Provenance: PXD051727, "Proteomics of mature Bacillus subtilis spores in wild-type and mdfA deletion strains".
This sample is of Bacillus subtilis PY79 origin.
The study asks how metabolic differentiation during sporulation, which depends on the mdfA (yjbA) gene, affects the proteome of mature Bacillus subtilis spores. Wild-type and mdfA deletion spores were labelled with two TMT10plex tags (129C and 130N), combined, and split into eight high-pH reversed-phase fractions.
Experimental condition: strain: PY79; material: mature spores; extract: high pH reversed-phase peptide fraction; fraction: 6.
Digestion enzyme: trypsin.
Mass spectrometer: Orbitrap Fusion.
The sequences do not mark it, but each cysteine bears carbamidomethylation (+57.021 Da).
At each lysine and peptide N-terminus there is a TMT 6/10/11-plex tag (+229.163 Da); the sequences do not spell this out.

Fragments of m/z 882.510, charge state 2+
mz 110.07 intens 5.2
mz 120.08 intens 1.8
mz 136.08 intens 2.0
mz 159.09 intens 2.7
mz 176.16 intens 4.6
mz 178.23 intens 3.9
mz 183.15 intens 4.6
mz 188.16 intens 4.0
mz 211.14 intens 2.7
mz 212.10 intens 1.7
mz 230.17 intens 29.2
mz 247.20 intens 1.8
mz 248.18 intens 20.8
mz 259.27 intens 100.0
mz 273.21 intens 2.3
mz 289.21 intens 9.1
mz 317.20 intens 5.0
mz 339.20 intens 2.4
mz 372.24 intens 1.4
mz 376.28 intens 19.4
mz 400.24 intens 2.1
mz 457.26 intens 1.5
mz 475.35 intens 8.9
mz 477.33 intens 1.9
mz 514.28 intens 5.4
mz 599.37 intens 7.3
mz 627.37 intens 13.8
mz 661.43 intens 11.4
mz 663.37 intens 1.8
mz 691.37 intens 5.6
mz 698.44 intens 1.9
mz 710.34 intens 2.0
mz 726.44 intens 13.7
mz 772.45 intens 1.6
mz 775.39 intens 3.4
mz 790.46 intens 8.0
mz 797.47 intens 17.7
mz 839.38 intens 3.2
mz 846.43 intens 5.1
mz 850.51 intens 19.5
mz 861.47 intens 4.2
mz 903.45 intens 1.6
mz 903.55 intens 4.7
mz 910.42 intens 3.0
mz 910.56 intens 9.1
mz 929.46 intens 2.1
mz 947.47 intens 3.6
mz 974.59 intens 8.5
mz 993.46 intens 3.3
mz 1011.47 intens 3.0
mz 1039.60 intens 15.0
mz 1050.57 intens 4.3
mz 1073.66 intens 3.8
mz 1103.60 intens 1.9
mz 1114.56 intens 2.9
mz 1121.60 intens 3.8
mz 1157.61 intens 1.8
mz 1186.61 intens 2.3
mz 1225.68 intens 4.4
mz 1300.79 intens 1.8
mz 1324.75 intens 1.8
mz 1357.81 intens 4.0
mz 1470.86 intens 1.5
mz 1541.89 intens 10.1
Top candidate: SM(ox)GGLVAIEWVK [almost certain]
Chemical formula: C75[13C]8H136N16[15N]2O21S; Calculated monoisotopic mass: 1763.0057 Da; Cleavages seen: 9 of 11; Protein: Phospholipase YtpA (ytpA, O34705); Termini: one end was not made by the enzyme; Stretches of unproven order: G3-L5
Identified fragments: imm(W) at 159.09; intact tag at 230.17; a1 at 289.21; b1 at 317.20; y1 at 376.28; b2-CH4SO at 400.24; b3-CH4SO at 457.26; y2 at 475.35; b4-CH4SO at 514.28; b5-CH4SO at 627.37; y3 at 661.43; a5 at 663.37; b5 at 691.37; b6-CH4SO at 726.44; y4-H2O at 772.45; y4 at 790.46; b7-CH4SO at 797.47; precursor-CH4SO 2+ at 850.51; b7 at 861.47; y5 at 903.55; b8-CH4SO at 910.56; y6 at 974.59; b9-CH4SO at 1039.60; y7 at 1073.66; b9 at 1103.60; b10-CH4SO at 1225.68; y10 at 1300.79; b11-CH4SO at 1324.75